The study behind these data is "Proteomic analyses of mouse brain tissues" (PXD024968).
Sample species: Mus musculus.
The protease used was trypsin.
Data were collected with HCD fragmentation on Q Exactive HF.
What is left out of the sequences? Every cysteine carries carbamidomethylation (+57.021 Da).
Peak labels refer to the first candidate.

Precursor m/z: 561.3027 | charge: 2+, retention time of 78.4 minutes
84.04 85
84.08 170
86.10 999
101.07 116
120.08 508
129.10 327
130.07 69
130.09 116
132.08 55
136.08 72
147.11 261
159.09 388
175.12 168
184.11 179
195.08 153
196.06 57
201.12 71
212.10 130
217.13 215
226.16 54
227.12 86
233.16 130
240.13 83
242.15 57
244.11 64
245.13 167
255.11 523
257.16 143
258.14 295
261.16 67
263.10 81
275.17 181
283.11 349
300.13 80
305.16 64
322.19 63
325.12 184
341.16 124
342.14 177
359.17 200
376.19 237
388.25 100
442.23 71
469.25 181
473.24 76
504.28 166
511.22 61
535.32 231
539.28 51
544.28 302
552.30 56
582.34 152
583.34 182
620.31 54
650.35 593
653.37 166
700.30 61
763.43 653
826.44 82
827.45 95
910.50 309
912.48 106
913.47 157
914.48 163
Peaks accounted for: 147.11 (y1) | 275.17 (y2) | 388.25 (y3) | 535.32 (y4) | 650.35 (y5) | 763.43 (y6) | 910.50 (y7) | 504.28 (y8^2) | 212.10 (b2) | 359.17 (b3) | 129.10 (y1-18) | 130.09 (y1-17) | 257.16 (y2-18) | 258.14 (y2-17) | 195.08 (b2-17) | 341.16 (b3-18) | 342.14 (b3-17) | 184.11 (a2) | 552.30 (prec-18^2) | 217.13 (internal PF-28) | 233.16 (internal FL-28) | 242.15 (internal LQ) | 245.13 (internal PF) | 261.16 (internal FL) | 263.10 (internal DF) | 376.19 (internal FLD) | 473.24 (internal PFLD) | 620.31 (internal PFLDF) | 84.04 (immonium Q-17) | 84.08 (immonium K-17) | 86.10 (immonium L/I) | 101.07 (immonium Q) | 120.08 (immonium F)
Leading candidate: NPFLDFLQK
Chance of being right: 99%
Mods: none
Elemental formula: C54H80N12O14
Theoretical neutral mass: 1120.5917 Da
Mass error: -0.8 ppm
Bond coverage: 8 of 8
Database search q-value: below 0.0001
Organism: Mus musculus